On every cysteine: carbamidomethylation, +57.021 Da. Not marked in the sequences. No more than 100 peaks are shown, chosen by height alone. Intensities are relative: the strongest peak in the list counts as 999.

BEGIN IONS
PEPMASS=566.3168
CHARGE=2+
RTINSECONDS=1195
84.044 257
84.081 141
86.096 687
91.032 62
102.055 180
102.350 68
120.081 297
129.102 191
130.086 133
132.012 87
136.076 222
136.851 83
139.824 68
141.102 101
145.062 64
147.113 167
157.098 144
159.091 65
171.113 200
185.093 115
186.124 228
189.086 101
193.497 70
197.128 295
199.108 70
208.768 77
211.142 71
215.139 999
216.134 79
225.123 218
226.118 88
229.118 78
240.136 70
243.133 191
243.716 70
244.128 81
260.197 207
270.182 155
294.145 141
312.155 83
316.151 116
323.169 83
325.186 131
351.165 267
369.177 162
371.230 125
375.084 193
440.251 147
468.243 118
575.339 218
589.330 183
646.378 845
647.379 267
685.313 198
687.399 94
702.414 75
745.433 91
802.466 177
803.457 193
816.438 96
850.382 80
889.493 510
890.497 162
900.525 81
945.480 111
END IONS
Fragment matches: 147.11: y1; 260.20: y2; 575.34: y5; 646.38: y6; 802.47: y8; 889.49: y9; 243.13: b2; 129.10: y1-H2O; 130.09: y1-NH3; 371.23: y3-H2O; 225.12: b2-H2O; 312.16: b3-H2O; 369.18: b4-H2O; 468.24: b5-H2O; 102.06: a1; 215.14: a2; 145.06: SG internal; 157.10: GV internal; 171.11: VA internal; 226.12: SGV-H2O internal; 229.12: VE internal; 244.13: SGV internal; 316.15: SVE internal; 84.04: imm E-H2O; 84.08: imm K-NH3; 86.10: imm L/I; 647.38: y6 13C; 890.50: y9 13C
Match: ELSGVASVELK, probability 99%
Modifications: none | Calculated monoisotopic mass: 1130.6183 Da | Mass error: +0.7 ppm | Share of listed intensity explained: 60% | Bonds covered: 6 of 10 | Measured neutral mass: 1130.619 Da | Order not fixed by the main ion series: E1-L2, G4-V5, S7-E9

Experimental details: Sample conditions: organism: Arabidopsis thaliana; strain: Columbia; material: native 2D gel piece of submerged culture medium; genotype: wild type; medium: B5 liquid medium with 1% sucrose; extract: in-gel Lys-C/trypsin digest. Digestion of the proteins employed trypsin. Acquired on Q Exactive with HCD.